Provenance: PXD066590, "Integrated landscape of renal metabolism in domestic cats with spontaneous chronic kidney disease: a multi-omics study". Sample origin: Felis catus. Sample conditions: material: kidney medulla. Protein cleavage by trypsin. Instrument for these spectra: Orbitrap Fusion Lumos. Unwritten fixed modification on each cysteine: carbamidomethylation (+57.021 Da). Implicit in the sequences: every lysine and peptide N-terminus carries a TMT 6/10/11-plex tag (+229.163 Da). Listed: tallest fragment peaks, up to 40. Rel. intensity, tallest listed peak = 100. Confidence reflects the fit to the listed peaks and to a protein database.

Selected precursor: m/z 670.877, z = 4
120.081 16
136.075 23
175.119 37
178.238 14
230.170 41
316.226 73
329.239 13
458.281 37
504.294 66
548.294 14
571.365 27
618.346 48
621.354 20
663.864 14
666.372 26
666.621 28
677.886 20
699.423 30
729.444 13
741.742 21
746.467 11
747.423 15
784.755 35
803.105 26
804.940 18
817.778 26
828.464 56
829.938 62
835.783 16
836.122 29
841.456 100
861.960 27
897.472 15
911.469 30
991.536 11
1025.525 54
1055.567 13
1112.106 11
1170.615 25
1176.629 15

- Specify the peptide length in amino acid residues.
  18 amino acid residues.

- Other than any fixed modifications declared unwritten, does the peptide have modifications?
  None.

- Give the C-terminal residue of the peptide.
  R (arginine).

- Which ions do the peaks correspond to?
  120.081 is imm. F | 136.075 is imm. Y | 175.119 is y1 | 230.170 is cleaved tag | 316.226 is y3^2+ | 329.239 is b1 | 458.281 is b2 | 504.294 is y10^3+ | 571.365 is b3 | 618.346 is y13^3+ | 663.864 is b9^2+ | 666.372 is precursor-H2O^4+ | 666.621 is precursor-NH3^4+ | 677.886 is y9^2+ | 699.423 is b4 | 729.444 is y4-NH3 | 741.742 is y16^3+ | 746.467 is y4 | 747.423 is y10-NH3^2+ | 784.755 is y17^3+ | 803.105 is b16^3+ | 804.940 is y11-NH3^2+ | 828.464 is b5 | 829.938 is b12^2+ | 836.122 is b17^3+ | 861.960 is y12-NH3^2+ | 911.469 is b13^2+ | 991.536 is y14^2+ | 1025.525 is b15^2+ | 1055.567 is y15^2+ | 1112.106 is y16^2+ | 1170.615 is b8 | 1176.629 is y17^2+

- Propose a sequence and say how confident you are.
  VELQELNDRFANYIDKVR (99%)

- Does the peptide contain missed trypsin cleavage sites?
  2, after R9 and K16.